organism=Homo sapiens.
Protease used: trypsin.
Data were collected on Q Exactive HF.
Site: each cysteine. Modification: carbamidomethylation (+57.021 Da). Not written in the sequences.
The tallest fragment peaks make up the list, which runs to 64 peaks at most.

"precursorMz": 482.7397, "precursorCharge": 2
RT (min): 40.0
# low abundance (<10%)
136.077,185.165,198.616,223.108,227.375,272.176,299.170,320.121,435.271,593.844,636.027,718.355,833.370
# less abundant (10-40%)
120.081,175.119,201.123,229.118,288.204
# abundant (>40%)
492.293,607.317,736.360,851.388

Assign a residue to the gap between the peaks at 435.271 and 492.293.
Difference 57.022, in line with glycine (G) (residue mass 57.021).

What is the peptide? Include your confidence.
LDEDGFLR
Match confidence: 0.99

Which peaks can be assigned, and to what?
imm(F) = 120.08, y1 = 175.12, a2 = 201.12, b2 = 229.12, y2 = 288.20, y3 = 435.27, y4 = 492.29, y5 = 607.32, y6-H2O = 718.36, y6 = 736.36, y7-H2O = 833.37, y7 = 851.39

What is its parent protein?
Teneurin-3 (TENM3, Q9P273), residues 2191 to 2198.